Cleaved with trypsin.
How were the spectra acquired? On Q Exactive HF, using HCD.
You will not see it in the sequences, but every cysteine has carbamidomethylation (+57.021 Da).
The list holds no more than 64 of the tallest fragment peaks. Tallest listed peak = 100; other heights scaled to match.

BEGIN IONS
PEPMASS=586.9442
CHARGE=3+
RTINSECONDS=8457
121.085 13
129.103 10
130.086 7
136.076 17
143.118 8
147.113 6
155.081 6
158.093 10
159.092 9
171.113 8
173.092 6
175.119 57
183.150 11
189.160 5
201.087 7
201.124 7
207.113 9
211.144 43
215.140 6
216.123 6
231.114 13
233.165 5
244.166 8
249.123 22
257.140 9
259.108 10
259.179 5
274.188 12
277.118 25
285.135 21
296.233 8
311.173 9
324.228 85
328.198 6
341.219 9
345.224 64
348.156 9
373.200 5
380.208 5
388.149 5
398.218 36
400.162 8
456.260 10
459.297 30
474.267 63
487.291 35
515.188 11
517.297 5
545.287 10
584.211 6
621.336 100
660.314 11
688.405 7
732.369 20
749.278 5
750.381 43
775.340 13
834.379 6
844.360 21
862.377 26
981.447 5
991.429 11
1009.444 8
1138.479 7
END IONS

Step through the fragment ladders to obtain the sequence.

The precursor has m/z 586.9442 and charge 3+, which gives a neutral mass of 1757.811 Da.

y ladder, starting at 19.018 for water plus a proton, read from the C-terminus:
y1 175.119: +156.101 = R
y2 274.188: +99.069 = V
y3 345.224: +71.036 = A
y4 474.267: +129.043 = E
y5 621.336: +147.069 = F
y6 750.381: +129.045 = E
Last y ion to MH+: 1008.44 = a gap (residues unknown)

b series, reading in from the N-terminus, initial value a proton (1.007):
b(n) 398.218: +397.211 = a gap (residues unknown)
b(n) 545.287: +147.069 = F
b(n) 660.314: +115.027 = D
b(n) 775.340: +115.026 = D
b(n) 862.377: +87.037 = S
b(n) 1009.444: +147.067 = F
b(n) 1138.479: +129.035 = E

Combined: <397.211>FDDSFEFEAVR. These steps give only the mass of each gap.

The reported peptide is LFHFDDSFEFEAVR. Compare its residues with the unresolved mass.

397.211: LFH, 397.211 by calculation
Calculated mass 1757.805 Da; observed 1757.811 Da.

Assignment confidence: 0.99
Assigned peaks: 621.336 -> y5, 345.224 -> y3, 474.267 -> y4, 175.119 -> y1, 750.381 -> y6, 398.218 -> b3, 862.377 -> b7, 277.118 -> internal-FE, 249.123 -> internal-FE-28, 844.360 -> b7-18, 285.135 -> internal-FH, 732.369 -> y6-18, 775.340 -> b6, 274.188 -> y2, 515.188 -> internal-HFDD, 660.314 -> b5, 991.429 -> b8-18, 545.287 -> b4, 259.108 -> internal-FE-18, 158.093 -> y1-17, 456.260 -> y4-18, 311.173 -> y5^2+, 348.156 -> internal-FEA, 257.140 -> internal-FH-28, 143.118 -> internal-AV-28, 1009.444 -> b8, 171.113 -> internal-AV, 400.162 -> internal-HFD, 1138.479 -> b9, 201.087 -> internal-EA, 328.198 -> y3-17, 173.092 -> internal-EA-28, 834.379 -> a7, 981.447 -> a8, 233.165 -> a2, 380.208 -> b3-18